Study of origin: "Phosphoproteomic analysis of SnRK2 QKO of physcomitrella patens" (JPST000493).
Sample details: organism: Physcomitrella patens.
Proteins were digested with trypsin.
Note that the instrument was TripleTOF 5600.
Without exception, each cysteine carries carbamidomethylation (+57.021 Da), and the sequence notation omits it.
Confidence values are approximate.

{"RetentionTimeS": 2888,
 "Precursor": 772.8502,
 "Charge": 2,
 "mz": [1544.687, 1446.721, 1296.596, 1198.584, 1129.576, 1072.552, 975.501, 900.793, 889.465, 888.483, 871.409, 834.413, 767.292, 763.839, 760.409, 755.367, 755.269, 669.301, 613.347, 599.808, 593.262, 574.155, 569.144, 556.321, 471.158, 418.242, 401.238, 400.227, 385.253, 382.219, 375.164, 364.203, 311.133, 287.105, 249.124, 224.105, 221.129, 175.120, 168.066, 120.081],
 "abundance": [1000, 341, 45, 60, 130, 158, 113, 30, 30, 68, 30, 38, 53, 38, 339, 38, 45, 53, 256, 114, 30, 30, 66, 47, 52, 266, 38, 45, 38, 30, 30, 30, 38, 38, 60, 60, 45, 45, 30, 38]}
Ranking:
1. TFS(+79.97)GPSQFGGGGPLR: 99%
Error: +2.5 ppm | Intensity explained: 64% | Backbone bonds with an ion: 10 of 14 | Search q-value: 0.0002 | Observed mass: 1543.686 Da | Order taken from the database: T1-F2, P13-L14
Peak identities: 1544.69 -> parent, 760.41 -> y8, 613.35 -> y7, 1072.55 -> y11, 1129.58 -> y12, 599.81 -> y13-H3PO4++, 975.50 -> y10, 888.48 -> y9, 249.12 -> b2, 1198.58 -> y13-H3PO4, 556.32 -> y6, 175.12 -> y1, 221.13 -> a2, 120.08 -> Imm-F, 385.25 -> y3, 763.84 -> parent-H2O++, 375.16 -> b4-H3PO4